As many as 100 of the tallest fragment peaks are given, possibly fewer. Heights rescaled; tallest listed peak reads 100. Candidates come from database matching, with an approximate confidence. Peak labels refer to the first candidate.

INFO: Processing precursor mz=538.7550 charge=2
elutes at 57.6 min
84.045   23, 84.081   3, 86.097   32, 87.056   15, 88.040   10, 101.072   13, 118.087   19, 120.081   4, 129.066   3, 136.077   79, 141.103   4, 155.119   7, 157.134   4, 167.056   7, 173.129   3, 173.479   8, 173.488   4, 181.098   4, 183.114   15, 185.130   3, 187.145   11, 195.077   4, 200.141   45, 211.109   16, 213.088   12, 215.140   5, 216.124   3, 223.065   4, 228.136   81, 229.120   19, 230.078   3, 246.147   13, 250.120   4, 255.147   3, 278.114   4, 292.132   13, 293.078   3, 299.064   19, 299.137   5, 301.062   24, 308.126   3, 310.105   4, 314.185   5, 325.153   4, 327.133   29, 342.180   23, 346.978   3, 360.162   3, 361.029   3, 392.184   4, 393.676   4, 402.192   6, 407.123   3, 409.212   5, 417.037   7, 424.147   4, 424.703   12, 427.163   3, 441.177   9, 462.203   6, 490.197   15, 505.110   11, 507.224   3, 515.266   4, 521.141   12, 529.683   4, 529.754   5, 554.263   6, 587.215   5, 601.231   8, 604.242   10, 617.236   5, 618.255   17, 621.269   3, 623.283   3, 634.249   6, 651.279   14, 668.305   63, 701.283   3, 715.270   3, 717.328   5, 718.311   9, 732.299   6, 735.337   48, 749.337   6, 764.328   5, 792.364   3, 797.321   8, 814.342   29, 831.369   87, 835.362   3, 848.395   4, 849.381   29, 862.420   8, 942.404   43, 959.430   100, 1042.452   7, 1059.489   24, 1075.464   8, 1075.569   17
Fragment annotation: y1 +V = 118.087; y2 +Q = 246.147; y3 +Y = 409.212; y6 +PDN = 735.337; y7 +N = 849.381; b2 +NL = 228.136; b3 +N = 342.180; b5 +PD = 554.263; b6 +N = 668.305; b7 +Y = 831.369; b8 +Q = 959.430; y2-NH3 = 229.120; y3-NH3 = 392.184; y6-H2O = 717.328; y6-NH3 = 718.311; b2-NH3 = 211.109; b3-NH3 = 325.153; b6-NH3 = 651.279; b7-NH3 = 814.342; b8-NH3 = 942.404; a1 = 87.056; a2 = 200.141; a3 = 314.185; p-H2O 2+ = 529.754; internal-PD = 213.088; internal-DN = 230.078; internal-NY-CO = 250.120; internal-NY = 278.114; internal-YQ = 292.132; internal-NPD = 327.133; internal-NPDN = 441.177; internal-PDNY = 490.197; internal-PDNYQ = 618.255; imm(Q-NH3) = 84.045; imm(L/I) = 86.097; imm(D) = 88.040; imm(Q) = 101.072; imm(Y) = 136.077
Candidates, best first:
#1 NLNPDNYQV (0.99)
Chemical formula: C46H69N13O17
Error: +1.9 ppm
Share of listed intensity explained: 71%
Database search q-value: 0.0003
Protein match: Unconventional myosin-IXa (MYO9A, B2RTY4)
Protein's organism: Homo sapiens
Observed mass: 1075.495 Da
Residues the ladder does not order: N1-L2, P4-D5

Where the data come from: The sample originates from Homo sapiens. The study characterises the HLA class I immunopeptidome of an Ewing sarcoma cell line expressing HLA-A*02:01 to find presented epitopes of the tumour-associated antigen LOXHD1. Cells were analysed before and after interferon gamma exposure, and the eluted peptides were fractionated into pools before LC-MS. Recorded for this sample: run type: fraction series; strain: SK-N-MC expressing HLA-A*02:01; material: cells; health: Ewing sarcoma; treatment: untreated; extract: HLA class I peptides (bb7.2 immunoprecipitation); fraction: 5. No protease was added before measurement. Instrument | Orbitrap Fusion.